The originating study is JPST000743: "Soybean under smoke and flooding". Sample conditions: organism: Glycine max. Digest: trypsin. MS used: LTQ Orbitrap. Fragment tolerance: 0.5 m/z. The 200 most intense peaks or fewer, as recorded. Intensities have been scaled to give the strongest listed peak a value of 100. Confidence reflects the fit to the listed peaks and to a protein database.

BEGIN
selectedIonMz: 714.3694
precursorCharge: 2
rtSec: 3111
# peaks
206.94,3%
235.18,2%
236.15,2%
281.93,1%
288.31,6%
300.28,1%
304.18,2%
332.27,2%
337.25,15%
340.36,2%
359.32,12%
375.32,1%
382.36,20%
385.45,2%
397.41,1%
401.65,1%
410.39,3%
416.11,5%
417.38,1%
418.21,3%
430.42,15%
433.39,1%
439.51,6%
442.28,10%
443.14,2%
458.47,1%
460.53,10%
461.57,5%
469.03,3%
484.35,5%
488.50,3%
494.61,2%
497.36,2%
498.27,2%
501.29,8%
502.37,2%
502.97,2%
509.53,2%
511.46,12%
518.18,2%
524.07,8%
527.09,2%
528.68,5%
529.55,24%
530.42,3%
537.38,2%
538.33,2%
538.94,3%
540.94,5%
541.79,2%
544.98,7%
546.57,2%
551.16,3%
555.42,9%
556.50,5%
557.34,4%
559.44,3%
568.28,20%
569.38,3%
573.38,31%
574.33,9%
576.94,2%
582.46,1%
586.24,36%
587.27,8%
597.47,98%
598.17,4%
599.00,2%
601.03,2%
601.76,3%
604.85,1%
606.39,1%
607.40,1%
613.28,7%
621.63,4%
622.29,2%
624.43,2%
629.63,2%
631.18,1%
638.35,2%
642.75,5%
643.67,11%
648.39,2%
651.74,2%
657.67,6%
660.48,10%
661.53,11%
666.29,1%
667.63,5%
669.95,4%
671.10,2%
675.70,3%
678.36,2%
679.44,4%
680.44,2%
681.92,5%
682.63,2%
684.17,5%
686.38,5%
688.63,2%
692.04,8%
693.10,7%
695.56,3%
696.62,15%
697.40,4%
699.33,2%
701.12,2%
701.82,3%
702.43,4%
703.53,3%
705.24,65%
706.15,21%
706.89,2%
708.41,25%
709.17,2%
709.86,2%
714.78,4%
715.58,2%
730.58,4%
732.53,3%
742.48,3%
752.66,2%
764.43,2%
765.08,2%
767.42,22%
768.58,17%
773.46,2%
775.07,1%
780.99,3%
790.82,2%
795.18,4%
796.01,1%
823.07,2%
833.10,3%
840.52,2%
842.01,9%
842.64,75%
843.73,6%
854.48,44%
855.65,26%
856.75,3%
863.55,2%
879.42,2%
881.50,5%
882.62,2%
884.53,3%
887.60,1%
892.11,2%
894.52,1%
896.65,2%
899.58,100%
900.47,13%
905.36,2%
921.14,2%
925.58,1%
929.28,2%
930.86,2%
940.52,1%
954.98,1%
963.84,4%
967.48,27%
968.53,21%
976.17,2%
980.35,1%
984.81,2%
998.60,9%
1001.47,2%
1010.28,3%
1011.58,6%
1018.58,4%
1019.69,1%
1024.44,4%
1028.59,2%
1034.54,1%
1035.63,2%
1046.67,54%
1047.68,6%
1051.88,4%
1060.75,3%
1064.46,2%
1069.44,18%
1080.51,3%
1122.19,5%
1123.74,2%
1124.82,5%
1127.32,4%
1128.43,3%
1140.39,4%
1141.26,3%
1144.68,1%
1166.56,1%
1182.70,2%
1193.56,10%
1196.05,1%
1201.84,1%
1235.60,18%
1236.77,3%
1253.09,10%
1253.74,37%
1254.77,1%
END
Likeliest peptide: SFFFGPSEVAAIR - confident
Molecular formula: C68H98N16O18
Theoretical neutral mass: 1426.7245 Da
Precursor mass error: -0.2 ppm
Cleavages seen: 9 of 12
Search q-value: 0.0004
Precursor neutral mass: 1426.724 Da
Identified fragments: y(2) (288.31) | y(3) (359.32) | y(4) (430.42) | y(5) (529.55) | y(8) (842.64) | y(9) (899.58) | y(10) (1046.67) | y(10)²⁺ (524.07) | y(11) (1193.56) | y(11)²⁺ (597.47) | b(2) (235.18) | b(3) (382.36) | b(5) (586.24) | b(9) (998.60) | b(10) (1069.44) | b(12) (1253.74) | b(5)-H2O (568.28) | b(12)-H2O (1235.60) | a(4) (501.29) | y(5)-H2O or b(4)-H2O (511.46) | precursor-H2O²⁺ (705.24) | y(5) isotope (530.42) | b(5)-H2O isotope (569.38) | b(5) isotope (587.27) | y(8) isotope (843.73) | y(9) isotope (900.47) | y(10) isotope (1047.68) | b(12)-H2O isotope (1236.77) | b(12) isotope (1254.77)